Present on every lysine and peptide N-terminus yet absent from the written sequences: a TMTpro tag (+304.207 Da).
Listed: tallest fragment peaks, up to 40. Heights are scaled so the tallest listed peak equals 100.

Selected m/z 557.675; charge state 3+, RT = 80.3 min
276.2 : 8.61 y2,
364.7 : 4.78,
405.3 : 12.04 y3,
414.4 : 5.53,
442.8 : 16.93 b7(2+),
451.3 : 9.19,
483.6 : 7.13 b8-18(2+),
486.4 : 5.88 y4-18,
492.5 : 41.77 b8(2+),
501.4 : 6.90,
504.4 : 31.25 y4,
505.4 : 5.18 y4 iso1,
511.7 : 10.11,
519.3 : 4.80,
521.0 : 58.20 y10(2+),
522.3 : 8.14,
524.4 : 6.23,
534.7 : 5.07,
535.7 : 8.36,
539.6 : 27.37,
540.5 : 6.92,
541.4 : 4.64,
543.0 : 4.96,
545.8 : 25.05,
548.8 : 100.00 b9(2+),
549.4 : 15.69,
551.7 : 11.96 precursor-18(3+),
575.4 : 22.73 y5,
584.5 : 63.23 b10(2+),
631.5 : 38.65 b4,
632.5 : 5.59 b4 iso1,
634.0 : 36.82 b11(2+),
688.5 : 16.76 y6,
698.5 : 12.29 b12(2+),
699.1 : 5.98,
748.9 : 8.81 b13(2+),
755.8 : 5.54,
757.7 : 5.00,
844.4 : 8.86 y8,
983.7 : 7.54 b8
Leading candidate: LGGVPVGVIAVETR
Est. probability: 0.99
Other candidates: none in contention
Molecular formula: C69[13C]7H132N18[15N]2O21; Calculated monoisotopic mass: 1670.0051 Da; Intensity explained: 75%; Taxon: Drosophila melanogaster; Residues whose order the peaks leave open: L1-V4, P5-V6

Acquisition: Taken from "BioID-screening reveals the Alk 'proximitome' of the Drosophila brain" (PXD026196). Taxonomy: Drosophila melanogaster. The study maps proteins in proximity to the receptor tyrosine kinase Alk in the Drosophila larval brain by in vivo proximity labelling with BirA*, TurboID and miniTurbo fused to endogenous Alk via CRISPR/Cas9 knock-in. Biotinylated proteins were enriched on streptavidin and quantified by multiplexed TMTpro LC-MS/MS against control brains. Sample details: material: larval brain; extract: streptavidin pull-down of biotinylated proteins. The digestion used trypsin. Acquired on Orbitrap Fusion Lumos with CID. Expect fragment mass errors of up to 0.5 m/z.